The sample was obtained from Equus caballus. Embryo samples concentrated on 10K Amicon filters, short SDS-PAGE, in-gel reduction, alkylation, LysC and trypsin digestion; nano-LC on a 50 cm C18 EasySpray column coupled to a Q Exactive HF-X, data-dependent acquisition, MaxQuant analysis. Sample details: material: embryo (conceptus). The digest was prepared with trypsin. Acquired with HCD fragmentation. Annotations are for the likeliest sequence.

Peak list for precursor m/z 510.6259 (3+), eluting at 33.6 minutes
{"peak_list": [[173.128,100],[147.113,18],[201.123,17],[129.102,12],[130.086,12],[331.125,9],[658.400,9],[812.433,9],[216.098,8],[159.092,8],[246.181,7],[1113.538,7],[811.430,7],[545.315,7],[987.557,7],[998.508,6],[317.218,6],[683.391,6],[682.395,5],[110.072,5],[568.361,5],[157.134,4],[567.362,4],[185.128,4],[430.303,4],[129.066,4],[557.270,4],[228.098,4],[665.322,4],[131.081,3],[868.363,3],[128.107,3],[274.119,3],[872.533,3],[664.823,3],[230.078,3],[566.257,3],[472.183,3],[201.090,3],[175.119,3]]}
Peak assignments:
- y1, 175.119
- y4, 545.315
- y5, 658.400
- y7, 872.533
- y8, 987.557
- b2-H2O, 228.098
- a1, 131.081
Interpretation: (+57.02)-TSIAIDTIINQKR
ID confidence: about even, 40%
Other contenders: something unlisted [about even, 60%]
Neutral mass: 1528.856 Da